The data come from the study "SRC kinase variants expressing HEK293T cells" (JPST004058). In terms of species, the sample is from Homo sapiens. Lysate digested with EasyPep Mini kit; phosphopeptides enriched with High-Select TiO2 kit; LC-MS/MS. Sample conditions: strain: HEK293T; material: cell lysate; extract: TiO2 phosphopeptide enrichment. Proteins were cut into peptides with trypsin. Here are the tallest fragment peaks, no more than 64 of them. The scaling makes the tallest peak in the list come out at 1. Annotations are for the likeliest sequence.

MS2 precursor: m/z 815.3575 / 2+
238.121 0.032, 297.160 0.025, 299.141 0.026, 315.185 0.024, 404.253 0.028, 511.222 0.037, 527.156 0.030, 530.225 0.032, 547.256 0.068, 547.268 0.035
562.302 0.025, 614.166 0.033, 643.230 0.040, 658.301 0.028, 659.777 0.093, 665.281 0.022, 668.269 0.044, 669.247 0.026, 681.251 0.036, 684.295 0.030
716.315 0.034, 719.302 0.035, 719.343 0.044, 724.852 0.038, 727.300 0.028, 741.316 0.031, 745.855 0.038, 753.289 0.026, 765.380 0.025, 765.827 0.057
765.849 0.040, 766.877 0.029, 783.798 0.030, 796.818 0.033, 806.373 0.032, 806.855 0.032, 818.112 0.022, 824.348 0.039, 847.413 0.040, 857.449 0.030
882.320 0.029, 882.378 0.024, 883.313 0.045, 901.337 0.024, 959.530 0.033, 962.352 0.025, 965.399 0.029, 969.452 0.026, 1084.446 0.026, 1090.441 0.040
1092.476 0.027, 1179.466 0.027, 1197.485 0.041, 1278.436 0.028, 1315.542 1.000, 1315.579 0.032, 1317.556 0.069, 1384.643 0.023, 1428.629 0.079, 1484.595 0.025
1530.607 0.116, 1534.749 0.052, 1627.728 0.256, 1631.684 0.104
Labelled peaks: {"547.256": "y5", "719.343": "y7", "1090.441": "y9", "1315.542": "y11", "1428.629": "y12", "530.225": "y5-NH3", "297.160": "b3-H2O"}
Match: NSLPQY[+79.9663]QATMPDGK
Match probability: 0.90
Also possible: nothing close
PTMs: phosphorylation on Y6; Calculated mass: 1628.6906 Da; Matched intensity: 36%; Order not shown by the fragments: N1-S2, P4-Q5, Y6-Q7, A8-T9, M10-K14